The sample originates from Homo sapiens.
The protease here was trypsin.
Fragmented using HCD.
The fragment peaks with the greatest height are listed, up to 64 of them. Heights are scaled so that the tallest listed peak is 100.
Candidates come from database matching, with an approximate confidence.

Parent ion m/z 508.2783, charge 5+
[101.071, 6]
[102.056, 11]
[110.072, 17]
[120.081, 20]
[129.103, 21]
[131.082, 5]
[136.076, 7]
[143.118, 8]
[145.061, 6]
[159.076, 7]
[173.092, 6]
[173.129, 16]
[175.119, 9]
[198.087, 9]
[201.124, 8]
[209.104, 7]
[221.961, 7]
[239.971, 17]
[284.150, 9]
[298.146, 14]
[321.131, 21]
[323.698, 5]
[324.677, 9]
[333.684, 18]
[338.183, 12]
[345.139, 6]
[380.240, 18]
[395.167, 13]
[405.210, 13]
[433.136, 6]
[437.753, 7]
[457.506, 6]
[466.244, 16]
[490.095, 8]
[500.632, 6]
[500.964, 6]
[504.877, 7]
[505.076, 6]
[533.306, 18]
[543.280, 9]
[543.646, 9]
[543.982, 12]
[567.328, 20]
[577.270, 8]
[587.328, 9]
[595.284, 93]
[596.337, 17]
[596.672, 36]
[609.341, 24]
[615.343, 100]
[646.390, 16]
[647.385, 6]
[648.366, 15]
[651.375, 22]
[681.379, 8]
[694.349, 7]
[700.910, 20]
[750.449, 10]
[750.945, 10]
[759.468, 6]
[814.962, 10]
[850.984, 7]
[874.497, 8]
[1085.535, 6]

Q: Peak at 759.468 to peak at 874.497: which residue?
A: The gap equals 115.029 and corresponds to aspartate (D), which has a residue mass of 115.027.

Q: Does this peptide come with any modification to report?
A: None.

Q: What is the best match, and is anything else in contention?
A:
1) TVHAGEVGSAEVVKEAVDILKTER | 99%

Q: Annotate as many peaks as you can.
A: 615.343 y(17)(3+) | 595.284 b(6) | 596.672 y(16)(3+) M+1 | 651.375 y(11)(2+) | 567.328 y(15)(3+) | 700.910 y(12)(2+) | 533.306 y(4) | 380.240 y(6)(2+) | 596.337 y(16)(3+) | 110.072 immonium H | 173.129 a(2) | 466.244 b(5) | 646.390 y(5) | 648.366 y(18)(3+) | 298.146 b(6)(2+) | 405.210 y(3) | 395.167 internal HAGE | 543.982 y(14)(3+) M+1 | 338.183 b(3) | 102.056 immonium E | 750.945 y(13)(2+) M+1 | 814.962 y(14)(2+) | 750.449 y(13)(2+) | 543.646 y(14)(3+) | 587.328 y(10)(2+) | 175.119 y(1) | 201.124 b(2) | 874.497 y(7) | 577.270 b(6)-H2O | 209.104 internal HA | 504.877 precursor-NH3(5+) | 437.753 y(7)(2+) | 159.076 internal SA | 694.349 b(7) | 759.468 y(6) | 500.964 y(13)(3+) M+1 | 145.061 internal GS | 500.632 y(13)(3+) | 345.139 internal GSAE | 505.076 precursor-NH3(5+) M+1 | 131.082 internal SA-CO | 323.698 y(5)(2+)

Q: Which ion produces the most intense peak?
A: You are looking at y(17)(3+) at m/z 615.343, which corresponds to the last 17 residues (GSAEVVKEAVDILKTER), charge 3+.